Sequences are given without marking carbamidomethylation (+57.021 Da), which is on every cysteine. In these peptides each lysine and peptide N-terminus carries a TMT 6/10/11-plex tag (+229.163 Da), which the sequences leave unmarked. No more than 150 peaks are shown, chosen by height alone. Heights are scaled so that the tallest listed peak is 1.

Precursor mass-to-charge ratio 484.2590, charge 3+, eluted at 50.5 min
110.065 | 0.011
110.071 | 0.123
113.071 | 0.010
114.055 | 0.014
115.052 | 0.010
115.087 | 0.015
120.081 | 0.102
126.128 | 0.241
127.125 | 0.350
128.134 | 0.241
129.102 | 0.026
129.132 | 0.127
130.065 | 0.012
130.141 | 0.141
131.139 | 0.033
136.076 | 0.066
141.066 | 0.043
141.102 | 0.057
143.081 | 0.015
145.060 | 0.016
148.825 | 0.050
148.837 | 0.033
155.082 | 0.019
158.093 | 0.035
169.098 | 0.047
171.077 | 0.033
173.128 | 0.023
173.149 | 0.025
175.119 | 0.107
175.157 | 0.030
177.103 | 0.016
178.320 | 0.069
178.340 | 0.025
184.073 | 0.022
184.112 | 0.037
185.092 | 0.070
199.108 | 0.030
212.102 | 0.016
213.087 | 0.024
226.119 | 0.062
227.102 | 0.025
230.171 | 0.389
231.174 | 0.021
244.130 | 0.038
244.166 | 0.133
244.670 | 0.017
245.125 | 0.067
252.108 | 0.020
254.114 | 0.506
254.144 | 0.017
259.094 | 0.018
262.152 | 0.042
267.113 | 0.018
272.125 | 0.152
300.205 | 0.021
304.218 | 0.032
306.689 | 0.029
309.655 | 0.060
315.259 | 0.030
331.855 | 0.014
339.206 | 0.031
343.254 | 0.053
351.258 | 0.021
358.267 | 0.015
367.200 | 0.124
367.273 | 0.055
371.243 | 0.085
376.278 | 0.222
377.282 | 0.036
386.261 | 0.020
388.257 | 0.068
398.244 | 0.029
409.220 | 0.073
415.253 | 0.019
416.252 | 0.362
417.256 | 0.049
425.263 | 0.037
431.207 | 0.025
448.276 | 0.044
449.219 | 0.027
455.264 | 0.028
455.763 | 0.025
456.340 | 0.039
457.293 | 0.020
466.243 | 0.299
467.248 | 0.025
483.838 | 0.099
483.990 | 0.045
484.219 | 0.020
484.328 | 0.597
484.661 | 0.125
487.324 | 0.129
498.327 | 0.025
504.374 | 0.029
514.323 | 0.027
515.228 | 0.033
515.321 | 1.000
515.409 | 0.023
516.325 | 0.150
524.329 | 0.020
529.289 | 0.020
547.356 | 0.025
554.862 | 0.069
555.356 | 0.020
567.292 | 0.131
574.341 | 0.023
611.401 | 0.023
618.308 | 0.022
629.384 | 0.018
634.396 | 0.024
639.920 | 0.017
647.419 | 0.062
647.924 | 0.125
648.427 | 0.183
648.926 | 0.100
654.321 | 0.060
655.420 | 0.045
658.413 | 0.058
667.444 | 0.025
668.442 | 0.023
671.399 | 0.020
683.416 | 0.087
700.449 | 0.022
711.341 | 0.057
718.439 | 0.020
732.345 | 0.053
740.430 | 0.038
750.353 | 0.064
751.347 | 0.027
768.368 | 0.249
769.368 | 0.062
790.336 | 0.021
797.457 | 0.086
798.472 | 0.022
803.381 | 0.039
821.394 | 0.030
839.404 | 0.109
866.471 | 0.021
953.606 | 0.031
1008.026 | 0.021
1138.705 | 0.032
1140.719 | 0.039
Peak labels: y1 +R 175.119, y2 +S 262.152, y3 +F 409.220, y4 +G 466.243, y5 +T 567.292, y6 +S 654.321, y7 +G 711.341, y8 +G 768.368, y9 +A 839.404, b1 +W 416.252, b2 +V 515.321, b4 +PA 683.416, b5 +G 740.430, b6 +G 797.457, y1-NH3 158.093, y2-NH3 245.125, y4-NH3 449.219, y8-H2O 750.353, y9-H2O 821.394, b7-H2O 866.471, a1 388.257, a2 487.324, a4 655.420, internal GG 115.052, internal PA-CO 141.102, internal GS 145.060, internal PA 169.098, internal PAG 226.119, immonium F 120.081, whole tag 230.171, reporter ion 126.128, reporter ion 127.125, reporter ion 128.134, reporter ion 129.132, reporter ion 130.141, reporter ion 131.139, whole tag isotope 231.174, b1 isotope 417.256, y4 isotope 467.248, b2 isotope 516.325, y8 isotope 769.368
Match: WVPAGGSTGFSR, almost certain, 99%
PTMs: only the fixed ones
Elemental formula: C63[13C]4H100N17[15N]O18
Calculated monoisotopic mass: 1449.7568 Da
Precursor mass error: -1.1 ppm
Share of listed intensity explained: 51%
Bonds covered: 11 of 11
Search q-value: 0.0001
From protein: Protein enabled homolog (ENAH, Q8N8S7)
Position in protein: 23-34

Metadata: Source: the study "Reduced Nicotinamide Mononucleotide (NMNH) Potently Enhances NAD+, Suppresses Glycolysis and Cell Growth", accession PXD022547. Taxon: Homo sapiens. The sample: material: cultured cells. The digesting enzyme was trypsin. Spectra from Orbitrap Fusion Lumos, fragmentation method HCD.